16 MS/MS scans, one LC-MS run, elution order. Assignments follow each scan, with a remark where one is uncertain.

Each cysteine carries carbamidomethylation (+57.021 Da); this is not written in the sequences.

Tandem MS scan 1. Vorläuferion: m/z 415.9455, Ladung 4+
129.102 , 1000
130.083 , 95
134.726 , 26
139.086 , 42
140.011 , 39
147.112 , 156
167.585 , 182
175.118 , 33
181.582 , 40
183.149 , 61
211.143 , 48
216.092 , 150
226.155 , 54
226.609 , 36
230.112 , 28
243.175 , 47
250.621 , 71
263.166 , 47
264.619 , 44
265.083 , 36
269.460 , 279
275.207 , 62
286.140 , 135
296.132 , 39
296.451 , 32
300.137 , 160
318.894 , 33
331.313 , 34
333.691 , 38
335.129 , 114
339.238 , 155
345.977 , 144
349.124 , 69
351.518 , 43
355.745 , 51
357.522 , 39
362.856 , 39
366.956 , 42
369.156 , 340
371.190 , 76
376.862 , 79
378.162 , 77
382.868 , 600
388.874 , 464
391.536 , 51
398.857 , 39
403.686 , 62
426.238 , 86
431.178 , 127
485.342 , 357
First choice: HSHS(+79.97)PASS(+79.97)PKPLKK
P(correct): 60%
Close rivals: HSHS(+79.97)PAS(+79.97)SPKPLKK (20%); HS(+79.97)HSPASS(+79.97)PKPLKK (10%)
Protein: Junctophilin-1 (JPH1, Q9HDC5)
Precursor neutral mass: 1659.753 Da
Labelled peaks (first sequence): 129.10 [y1-H2O] | 485.34 [y4] | 300.14 [b6-H3PO4 2+] | 147.11 [y1] | 339.24 [int. KPL] | 216.09 [b4-H3PO4 2+] | 431.18 [b4-H3PO4] | 349.12 [b6 2+] | 275.21 [y2] | 355.75 [y6 2+] | 243.18 [y4 2+] | 264.62 [b5-H3PO4 2+] | 181.58 [b3 2+] | 265.08 [b4 2+]

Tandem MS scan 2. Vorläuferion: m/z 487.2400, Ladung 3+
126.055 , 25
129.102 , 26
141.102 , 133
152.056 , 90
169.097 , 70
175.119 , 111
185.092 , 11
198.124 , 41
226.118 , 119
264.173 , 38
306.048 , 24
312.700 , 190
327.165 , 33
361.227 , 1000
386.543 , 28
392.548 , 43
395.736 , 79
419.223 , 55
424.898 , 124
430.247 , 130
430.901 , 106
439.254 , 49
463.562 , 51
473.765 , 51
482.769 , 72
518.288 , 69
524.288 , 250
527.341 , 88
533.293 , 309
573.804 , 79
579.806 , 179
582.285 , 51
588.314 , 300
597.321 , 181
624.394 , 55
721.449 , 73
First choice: APQTSSS(+79.97)PPPVRR
P(correct): 95%
Precursor mass error: +0.1 ppm
Protein: Serine/arginine repetitive matrix protein 1 (SRRM1, Q8IYB3)
Precursor neutral mass: 1458.698 Da
Order not shown by the fragments: T4-S7, P10-R12
Labelled peaks: 361.23 [y6 2+] | 533.29 [y10-H3PO4 2+] | 312.70 [y5 2+] | 597.32 [y11-H3PO4 2+] | 141.10 [a2] | 226.12 [int. PQ] | 175.12 [y1] | 527.34 [y4] | 395.74 [y7-H3PO4 2+] | 721.45 [y6] | 482.77 [y9-H3PO4 2+] | 169.10 [b2] | 624.39 [y5] | 463.56 [y12 3+] | 582.29 [y10 2+] | 439.25 [y8-H3PO4 2+] | 198.12 [int. PQ-CO] | 264.17 [y4 2+] | 327.17 [int. PQT]

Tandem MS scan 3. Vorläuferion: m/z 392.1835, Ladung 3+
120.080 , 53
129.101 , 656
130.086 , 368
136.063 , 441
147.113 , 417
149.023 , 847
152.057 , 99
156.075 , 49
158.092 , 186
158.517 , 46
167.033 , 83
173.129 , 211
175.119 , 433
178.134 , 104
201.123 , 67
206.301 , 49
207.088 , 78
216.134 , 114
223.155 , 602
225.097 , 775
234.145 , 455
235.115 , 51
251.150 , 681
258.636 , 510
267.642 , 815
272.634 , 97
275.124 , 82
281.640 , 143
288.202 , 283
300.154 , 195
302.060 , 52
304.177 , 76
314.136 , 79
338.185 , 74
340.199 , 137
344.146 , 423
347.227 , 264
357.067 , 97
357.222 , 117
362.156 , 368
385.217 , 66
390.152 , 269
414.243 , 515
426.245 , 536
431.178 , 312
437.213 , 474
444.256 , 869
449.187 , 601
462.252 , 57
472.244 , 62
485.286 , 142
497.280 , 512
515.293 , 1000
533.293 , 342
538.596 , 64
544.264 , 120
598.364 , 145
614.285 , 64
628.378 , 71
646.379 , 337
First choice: SHHSLASS(+79.97)LR
P(correct): 75%
Close rivals: SHHSLAS(+79.97)SLR (20%)
Protein: Segment polarity protein dishevelled homolog DVL-3 (DVL3, Q92997)
Precursor neutral mass: 1173.529 Da
Labelled peaks (first sequence): 515.29 [y5-H3PO4] | 444.26 [y4-H3PO4] | 225.10 [b2] | 449.19 [b4] | 175.12 [y1] | 344.15 [b3-H2O] | 362.16 [b3] | 431.18 [b4-H2O] | 288.20 [y2] | 158.09 [y1-NH3] | 281.64 [b5 2+] | 357.22 [y3-H3PO4] | 272.63 [b5-H2O 2+] | 207.09 [b2-H2O] | 628.38 [y6-H3PO4]
Likely interfering peptide: HLADLSK (2+), giving 147.11 [y1] | 234.15 [y2] | 251.15 [b2] | 347.23 [y3] | 437.21 [b4] | 462.25 [y4] | 533.29 [y5] | 646.38 [y6]

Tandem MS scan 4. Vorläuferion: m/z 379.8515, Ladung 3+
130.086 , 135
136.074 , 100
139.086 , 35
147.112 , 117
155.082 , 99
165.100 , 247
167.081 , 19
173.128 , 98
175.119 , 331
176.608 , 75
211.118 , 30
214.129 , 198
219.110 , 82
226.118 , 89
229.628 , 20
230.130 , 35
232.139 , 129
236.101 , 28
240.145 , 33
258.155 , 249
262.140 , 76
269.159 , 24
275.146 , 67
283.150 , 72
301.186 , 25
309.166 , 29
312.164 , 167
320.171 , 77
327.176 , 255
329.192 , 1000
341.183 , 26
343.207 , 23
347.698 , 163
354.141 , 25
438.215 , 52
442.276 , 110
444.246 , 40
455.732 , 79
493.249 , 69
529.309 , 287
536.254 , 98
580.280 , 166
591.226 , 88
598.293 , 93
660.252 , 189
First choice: RTS(+79.97)PSSLPGR
P(correct): 90%
Precursor mass error: -1.1 ppm
Protein: Transmembrane protein 201 (TMEM201, Q5SNT2)
Precursor neutral mass: 1136.533 Da
Order not shown by the fragments: R1-T2, S3-S5
Labelled peaks: 329.19 [y3] | 175.12 [y1] | 529.31 [y5] | 327.18 [b3-H3PO4] | 258.16 [b2] | 165.10 [y3 2+] | 214.13 [y2-H2O] | 312.16 [y3-NH3] | 232.14 [y2] | 442.28 [y4] | 155.08 [int. PG] | 598.29 [b6-H3PO4] | 591.23 [b5-H2O] | 240.15 [b2-H2O]

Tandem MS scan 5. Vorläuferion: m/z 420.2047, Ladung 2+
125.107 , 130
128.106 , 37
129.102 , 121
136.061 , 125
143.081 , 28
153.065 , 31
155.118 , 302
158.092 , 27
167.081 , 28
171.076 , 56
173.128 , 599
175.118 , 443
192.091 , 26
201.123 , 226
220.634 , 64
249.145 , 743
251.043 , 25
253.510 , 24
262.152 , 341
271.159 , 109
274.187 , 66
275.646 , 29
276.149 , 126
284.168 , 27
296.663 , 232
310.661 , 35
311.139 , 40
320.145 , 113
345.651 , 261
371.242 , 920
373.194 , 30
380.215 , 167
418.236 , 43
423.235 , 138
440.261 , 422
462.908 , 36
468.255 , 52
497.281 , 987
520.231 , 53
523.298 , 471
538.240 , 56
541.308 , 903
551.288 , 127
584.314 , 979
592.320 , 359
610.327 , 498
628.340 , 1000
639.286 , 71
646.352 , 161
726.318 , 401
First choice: LSTS(+79.97)PVR
P(correct): 99%
Precursor mass error: -0.2 ppm
Protein: Band 4.1-like protein 3 (EPB41L3, Q9Y2J2)
Precursor neutral mass: 838.395 Da
Order not shown by the fragments: none
Labelled peaks: 628.34 [y6-H3PO4] | 371.24 [y3] | 541.31 [y5-H3PO4] | 173.13 [a2] | 175.12 [y1] | 440.26 [y4-H3PO4] | 726.32 [y6] | 201.12 [b2] | 320.15 [y5 2+] | 271.16 [y5-H3PO4 2+] | 639.29 [y5] | 274.19 [y2] | 220.63 [y4-H3PO4 2+] | 538.24 [y4] | 520.23 [y4-H2O] | 311.14 [y5-H2O 2+] | 158.09 [y1-NH3]

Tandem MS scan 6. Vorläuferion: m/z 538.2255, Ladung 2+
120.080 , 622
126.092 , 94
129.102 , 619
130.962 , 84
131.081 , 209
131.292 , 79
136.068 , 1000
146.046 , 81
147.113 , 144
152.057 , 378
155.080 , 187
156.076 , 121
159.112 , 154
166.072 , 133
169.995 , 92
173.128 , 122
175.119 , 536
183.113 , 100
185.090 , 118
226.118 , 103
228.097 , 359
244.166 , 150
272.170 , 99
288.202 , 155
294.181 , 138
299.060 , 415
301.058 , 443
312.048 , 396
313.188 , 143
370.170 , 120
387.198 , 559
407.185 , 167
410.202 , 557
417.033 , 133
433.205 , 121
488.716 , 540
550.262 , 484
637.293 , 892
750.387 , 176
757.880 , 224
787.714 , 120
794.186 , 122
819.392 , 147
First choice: SAS(+79.97)LSYPDR
P(correct): 95%
Precursor mass error: -1.7 ppm
Protein: Metal transporter CNNM4 (CNNM4, Q6P4Q7)
Precursor neutral mass: 1074.436 Da
Order not shown by the fragments: S1-L4, P7-D8
Labelled peaks: 637.29 [y5] | 387.20 [y3] | 410.20 [y7-H3PO4 2+] | 175.12 [y1] | 550.26 [y4] | 228.10 [b3-H3PO4] | 131.08 [a2] | 819.39 [y7-H3PO4] | 370.17 [y3-NH3]

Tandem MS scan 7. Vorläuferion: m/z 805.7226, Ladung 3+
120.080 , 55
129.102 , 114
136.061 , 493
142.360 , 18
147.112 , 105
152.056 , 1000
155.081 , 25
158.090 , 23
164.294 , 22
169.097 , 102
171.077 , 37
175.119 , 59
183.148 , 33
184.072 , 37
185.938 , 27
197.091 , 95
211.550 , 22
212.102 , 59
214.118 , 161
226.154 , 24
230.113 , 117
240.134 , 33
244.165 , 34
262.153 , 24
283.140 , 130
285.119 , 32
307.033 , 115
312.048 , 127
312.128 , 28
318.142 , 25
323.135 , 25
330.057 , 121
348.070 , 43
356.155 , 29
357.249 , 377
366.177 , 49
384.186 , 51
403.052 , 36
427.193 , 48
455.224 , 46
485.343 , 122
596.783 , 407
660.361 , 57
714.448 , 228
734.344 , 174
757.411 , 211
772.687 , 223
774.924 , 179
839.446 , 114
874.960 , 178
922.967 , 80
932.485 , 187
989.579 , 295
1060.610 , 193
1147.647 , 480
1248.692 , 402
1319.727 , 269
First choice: VNS(+79.97)TANAETQATSAFQTQKPLK
P(correct): 85%
Close rivals: VNST(+79.97)ANAETQATSAFQTQKPLK (15%)
Precursor mass error: -0.8 ppm
Protein: Retinoblastoma-associated protein (RB1, P06400)
Precursor neutral mass: 2414.146 Da
Order not shown by the fragments: V1-N2, S3-N6, T9-Q10, F15-Q16, T17-Q18, P20-L21
Labelled peaks (first sequence): 1147.65 [y10] | 1248.69 [y11] | 357.25 [y3] | 989.58 [y8] | 1319.73 [y12] | 714.45 [y6] | 1060.61 [y9] | 774.92 [y14 2+] | 874.96 [y16 2+] | 214.12 [b2] | 283.14 [b3-H3PO4] | 485.34 [y4] | 230.11 [int. TQ] | 129.10 [y1-H2O] | 839.45 [y15 2+] | 147.11 [y1] | 197.09 [b2-NH3] | 922.97 [y17-H2O 2+] | 212.10 [int. TQ-H2O] | 660.36 [y12 2+] | 120.08 [immonium F] | 384.19 [b4-H3PO4] | 455.22 [b5-H3PO4] | 226.15 [int. KP]

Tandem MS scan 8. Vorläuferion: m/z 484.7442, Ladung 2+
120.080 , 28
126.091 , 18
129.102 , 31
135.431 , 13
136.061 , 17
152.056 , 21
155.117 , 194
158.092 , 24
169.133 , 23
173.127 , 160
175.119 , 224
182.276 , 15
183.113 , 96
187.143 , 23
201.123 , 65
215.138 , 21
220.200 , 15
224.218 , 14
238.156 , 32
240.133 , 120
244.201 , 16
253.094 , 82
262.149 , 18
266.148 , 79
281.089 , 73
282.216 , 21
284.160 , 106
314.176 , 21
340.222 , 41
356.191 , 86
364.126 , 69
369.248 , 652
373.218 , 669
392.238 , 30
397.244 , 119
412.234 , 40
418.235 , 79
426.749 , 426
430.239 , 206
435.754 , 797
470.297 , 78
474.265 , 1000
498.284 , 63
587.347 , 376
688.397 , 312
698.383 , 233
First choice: S(+79.97)LTLTPTR
P(correct): 99%
Precursor mass error: -0.1 ppm
Protein: Girdin (CCDC88A, Q3V6T2)
Precursor neutral mass: 967.474 Da
Order not shown by the fragments: S1-L2, P6-T7
Labelled peaks: 474.27 [y4] | 435.75 [prec-H3PO4 2+] | 373.22 [y3] | 587.35 [y5] | 688.40 [y6] | 175.12 [y1] | 397.24 [b4-H3PO4] | 284.16 [b3-H3PO4] | 183.11 [b2-H3PO4] | 356.19 [y3-NH3] | 253.09 [a2] | 281.09 [b2] | 364.13 [b3-H2O] | 392.24 [y7-H2O 2+] | 158.09 [y1-NH3] | 187.14 [int. LT-CO] | 215.14 [int. LT]

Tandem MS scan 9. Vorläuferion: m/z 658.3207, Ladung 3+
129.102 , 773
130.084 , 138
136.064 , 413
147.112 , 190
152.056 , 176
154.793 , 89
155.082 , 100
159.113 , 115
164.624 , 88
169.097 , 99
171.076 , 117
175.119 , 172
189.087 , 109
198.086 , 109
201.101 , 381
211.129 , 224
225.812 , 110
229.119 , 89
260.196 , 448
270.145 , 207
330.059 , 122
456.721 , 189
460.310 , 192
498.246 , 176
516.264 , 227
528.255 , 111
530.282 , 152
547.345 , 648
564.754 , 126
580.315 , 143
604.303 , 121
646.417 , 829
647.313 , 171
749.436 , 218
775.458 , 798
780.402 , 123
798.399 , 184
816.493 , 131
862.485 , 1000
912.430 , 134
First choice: S(+79.97)SLKAEAENTSEVSTVLK
P(correct): 65%
Close rivals: SS(+79.97)LKAEAENTSEVSTVLK (30%)
Protein: Serine/threonine-protein kinase N1 (PKN1, Q16512)
Precursor neutral mass: 1971.940 Da
Labelled peaks (first sequence): 862.49 [y8] | 646.42 [y6] | 775.46 [y7] | 129.10 [y1-H2O] | 547.35 [y5] | 260.20 [y2] | 270.15 [b3-H3PO4] | 460.31 [y4] | 147.11 [y1] | 456.72 [b9-H3PO4 2+] | 798.40 [b8-H3PO4] | 530.28 [y10-H2O 2+] | 912.43 [b9-H3PO4] | 171.08 [int. TS-H2O] | 189.09 [int. TS] | 229.12 [int. EV]

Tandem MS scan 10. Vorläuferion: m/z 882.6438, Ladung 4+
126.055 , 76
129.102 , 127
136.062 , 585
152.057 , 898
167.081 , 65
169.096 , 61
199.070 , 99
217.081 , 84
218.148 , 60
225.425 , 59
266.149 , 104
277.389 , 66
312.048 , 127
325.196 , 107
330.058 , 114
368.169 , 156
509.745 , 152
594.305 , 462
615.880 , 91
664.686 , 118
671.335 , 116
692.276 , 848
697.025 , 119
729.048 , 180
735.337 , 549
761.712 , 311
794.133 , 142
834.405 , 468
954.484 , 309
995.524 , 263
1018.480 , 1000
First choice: TS(+79.97)RPGRWPWQCSLQS(+79.97)EPSGHICGCVLIAK
P(correct): 15%
Close rivals: TS(+79.97)RPGRWPWQCSLQSEPS(+79.97)GHICGCVLIAK (10%); T(+79.97)SRPGRWPWQCSLQS(+79.97)EPSGHICGCVLIAK (10%); TS(+79.97)RPGRWPWQCS(+79.97)LQSEPSGHICGCVLIAK (5%)
Precursor neutral mass: 3526.546 Da
Labelled peaks (first sequence): 1018.48 [b8] | 735.34 [b6] | 368.17 [b6 2+] | 129.10 [y1-H2O] | 218.15 [y2]

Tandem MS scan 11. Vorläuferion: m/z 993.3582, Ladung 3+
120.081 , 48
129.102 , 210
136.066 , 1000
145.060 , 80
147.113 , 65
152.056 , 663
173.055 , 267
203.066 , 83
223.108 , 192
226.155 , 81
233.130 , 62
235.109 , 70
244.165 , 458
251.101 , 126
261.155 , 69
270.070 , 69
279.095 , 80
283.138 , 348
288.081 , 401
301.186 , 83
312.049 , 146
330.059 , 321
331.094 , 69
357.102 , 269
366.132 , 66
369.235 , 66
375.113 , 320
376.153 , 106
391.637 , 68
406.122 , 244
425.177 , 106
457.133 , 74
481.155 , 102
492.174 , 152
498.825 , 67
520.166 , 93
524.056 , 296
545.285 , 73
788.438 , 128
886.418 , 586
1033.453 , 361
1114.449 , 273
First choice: DGDSYDPYDFS(+79.97)DTEEEM(+15.99)PQVHT(+79.97)PK
P(correct): 45%
Close rivals: DGDSYDPYDFSDT(+79.97)EEEM(+15.99)PQVHT(+79.97)PK (25%); DGDSYDPY(+79.97)DFSDTEEEM(+15.99)PQVHT(+79.97)PK (20%)
Protein: DNA replication licensing factor MCM3 (MCM3, P25205)
Precursor neutral mass: 2977.053 Da
Labelled peaks (first sequence): 886.42 [y7] | 244.17 [y2] | 288.08 [b3] | 1033.45 [y8] | 375.11 [b4] | 1114.45 [y18-H3PO4 2+] | 357.10 [b4-H2O] | 173.06 [b2] | 129.10 [y1-H2O] | 223.11 [int. SY-CO] | 788.44 [y7-H3PO4] | 251.10 [int. SY] | 425.18 [y3] | 481.16 [int. DSYD] | 520.17 [b5-H2O] | 203.07 [int. DS] | 226.16 [y2-H2O] | 279.10 [int. YD] | 145.06 [a2] | 270.07 [b3-H2O] | 366.13 [int. DSY] | 147.11 [y1] | 120.08 [immonium F]

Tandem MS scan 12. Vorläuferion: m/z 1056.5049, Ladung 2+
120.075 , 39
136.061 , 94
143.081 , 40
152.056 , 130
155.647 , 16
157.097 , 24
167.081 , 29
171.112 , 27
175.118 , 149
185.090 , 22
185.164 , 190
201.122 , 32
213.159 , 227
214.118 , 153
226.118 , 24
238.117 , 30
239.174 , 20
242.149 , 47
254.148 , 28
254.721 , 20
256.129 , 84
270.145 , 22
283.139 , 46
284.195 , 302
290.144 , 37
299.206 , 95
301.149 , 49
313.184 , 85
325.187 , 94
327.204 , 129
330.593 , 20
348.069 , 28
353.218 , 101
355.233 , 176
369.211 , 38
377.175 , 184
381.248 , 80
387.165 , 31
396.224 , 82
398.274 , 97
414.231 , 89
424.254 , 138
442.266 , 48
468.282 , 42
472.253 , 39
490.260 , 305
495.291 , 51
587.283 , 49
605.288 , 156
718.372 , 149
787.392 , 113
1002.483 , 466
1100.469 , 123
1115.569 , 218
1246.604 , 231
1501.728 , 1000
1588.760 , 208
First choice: LVAAASPSAMLSQS(+79.97)LDLSDR
P(correct): 95%
Precursor mass error: -0.8 ppm
Protein: Unconventional myosin-IXb (MYO9B, Q13459)
Precursor neutral mass: 2110.995 Da
Order not shown by the fragments: L1-V2, A5-L11, S12-S14
Labelled peaks: 1501.73 [y14-H3PO4] | 1002.48 [y9-H3PO4] | 490.26 [y4] | 284.20 [b3] | 1246.60 [y11-H3PO4] | 213.16 [b2] | 1115.57 [y10-H3PO4] | 1588.76 [y15-H3PO4] | 185.16 [a2] | 377.18 [y3] | 355.23 [b4] | 605.29 [y5] | 214.12 [int. AAA] | 175.12 [y1] | 718.37 [y6] | 1100.47 [y9] | 787.39 [y7-H3PO4] | 313.18 [int. VAAA] | 256.13 [int. ASP] | 495.29 [b6-H2O] | 301.15 [int. AAAS] | 587.28 [y5-H2O] | 242.15 [int. VAA] | 143.08 [int. AA] | 472.25 [y4-H2O] | 290.14 [y2] | 201.12 [int. LS] | 387.17 [int. PSAM] | 238.12 [int. ASP-H2O] | 167.08 [int. SP-H2O] | 171.11 [int. VA] | 157.10 [int. SP-CO] | 185.09 [int. SP]

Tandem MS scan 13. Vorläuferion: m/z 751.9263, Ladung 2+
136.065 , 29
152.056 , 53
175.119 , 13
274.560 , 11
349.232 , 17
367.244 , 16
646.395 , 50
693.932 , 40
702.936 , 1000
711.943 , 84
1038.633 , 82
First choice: IPRPLSLIGS(+79.97)TLR
P(correct): 30%
Close rivals: IPRPLS(+79.97)LIGSTLR (15%); IPRPLSLIGST(+79.97)LR (15%)
Precursor neutral mass: 1501.838 Da
Labelled peaks (first sequence): 702.94 [prec-H3PO4 2+] | 1038.63 [y10-H3PO4] | 646.40 [b6-H2O] | 349.23 [b3-H2O] | 367.24 [b3] | 175.12 [y1]

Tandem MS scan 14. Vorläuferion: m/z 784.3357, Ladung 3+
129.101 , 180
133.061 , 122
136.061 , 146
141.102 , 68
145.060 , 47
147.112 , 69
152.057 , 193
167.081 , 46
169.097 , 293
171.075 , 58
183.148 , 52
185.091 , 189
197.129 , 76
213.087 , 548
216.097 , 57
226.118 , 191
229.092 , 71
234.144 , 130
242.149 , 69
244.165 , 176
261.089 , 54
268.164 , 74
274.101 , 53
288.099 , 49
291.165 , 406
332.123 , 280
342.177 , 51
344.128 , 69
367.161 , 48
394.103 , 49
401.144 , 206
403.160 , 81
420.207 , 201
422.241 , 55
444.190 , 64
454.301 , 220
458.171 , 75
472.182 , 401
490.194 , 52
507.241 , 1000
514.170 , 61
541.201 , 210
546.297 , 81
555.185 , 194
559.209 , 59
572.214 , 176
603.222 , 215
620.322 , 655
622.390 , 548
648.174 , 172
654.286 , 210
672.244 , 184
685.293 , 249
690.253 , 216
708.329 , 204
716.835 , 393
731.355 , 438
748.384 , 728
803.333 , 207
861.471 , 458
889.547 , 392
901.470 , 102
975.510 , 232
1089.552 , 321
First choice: MS(+79.97)SFDASLPDMNNLQISEGSK
P(correct): 40%
Close rivals: MSS(+79.97)FDASLPDMNNLQISEGSK (40%); MSSFDAS(+79.97)LPDMNNLQISEGSK (20%)
Protein: Protein furry homolog (FRY, Q5TBA9)
Precursor neutral mass: 2349.985 Da
Labelled peaks (first sequence): 507.24 [y5] | 748.38 [y7] | 620.32 [y6] | 213.09 [int. PD] | 861.47 [y8] | 731.36 [y7-NH3] | 291.17 [y3] | 716.84 [y13 2+] | 1089.55 [y10] | 685.29 [int. PDMNNL] | 975.51 [y9] | 708.33 [y13-NH3 2+] | 420.21 [y4] | 185.09 [int. PD-CO] | 129.10 [y1-H2O] | 572.21 [int. PDMNN] | 648.17 [b5] | 234.14 [y2] | 458.17 [int. PDMN] | 229.09 [int. NN] | 242.15 [int. LQ] | 344.13 [int. PDM] | 147.11 [y1] | 274.10 [int. DAS] | 342.18 [int. NNL] | 288.10 [b3-H3PO4] | 145.06 [int. GS]

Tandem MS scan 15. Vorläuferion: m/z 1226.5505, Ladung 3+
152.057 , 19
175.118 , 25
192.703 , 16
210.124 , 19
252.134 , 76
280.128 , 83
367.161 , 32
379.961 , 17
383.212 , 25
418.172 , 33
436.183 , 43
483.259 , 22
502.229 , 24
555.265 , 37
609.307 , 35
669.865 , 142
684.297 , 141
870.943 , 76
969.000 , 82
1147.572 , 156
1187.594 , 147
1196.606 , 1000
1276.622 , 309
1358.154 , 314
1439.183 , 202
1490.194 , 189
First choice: (+42.01)-AS(+79.97)PSSFTYYCPPSSSPVWSEPLYSLRPEHAR
P(correct): 65%
Close rivals: (+42.01)-ASPS(+79.97)SFTYYCPPSSSPVWSEPLYSLRPEHAR (15%); (+42.01)-ASPSS(+79.97)FTYYCPPSSSPVWSEPLYSLRPEHAR (5%)
Protein: Protein farnesyltransferase subunit beta (FNTB, P49356)
Precursor neutral mass: 3676.630 Da
Labelled peaks (first sequence): 1196.61 [y21 2+] | 1358.15 [y23 2+] | 1276.62 [y22 2+] | 1490.19 [y25 2+] | 1187.59 [y21-H2O 2+] | 669.87 [y11 2+] | 280.13 [b3-H3PO4] | 969.00 [y16 2+] | 870.94 [y14 2+] | 609.31 [y5] | 367.16 [b4-H3PO4] | 383.21 [y3] | 175.12 [y1] | 502.23 [int. VWSE] | 483.26 [y8 2+]

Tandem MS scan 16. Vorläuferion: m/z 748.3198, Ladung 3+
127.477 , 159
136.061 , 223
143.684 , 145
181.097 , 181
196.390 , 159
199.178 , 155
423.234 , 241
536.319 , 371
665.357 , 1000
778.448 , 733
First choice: LS(+79.97)GQNAM(+15.99)GS(+79.97)QDSLLEITFR
P(correct): 20%
Close rivals: LSGQNAM(+15.99)GS(+79.97)QDS(+79.97)LLEITFR (20%); LS(+79.97)GQNAM(+15.99)GSQDS(+79.97)LLEITFR (15%)
Precursor neutral mass: 2241.938 Da
Labelled peaks (first sequence): 665.36 [y5] | 778.45 [y6] | 536.32 [y4] | 423.23 [y3]

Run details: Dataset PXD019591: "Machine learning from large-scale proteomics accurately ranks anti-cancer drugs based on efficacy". The specimen is from Homo sapiens. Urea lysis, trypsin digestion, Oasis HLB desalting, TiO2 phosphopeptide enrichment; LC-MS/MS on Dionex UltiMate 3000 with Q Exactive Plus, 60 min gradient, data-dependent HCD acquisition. The sample: material: cancer cell line. Proteins were digested with trypsin. Measurements were performed with Q Exactive Plus as the instrument.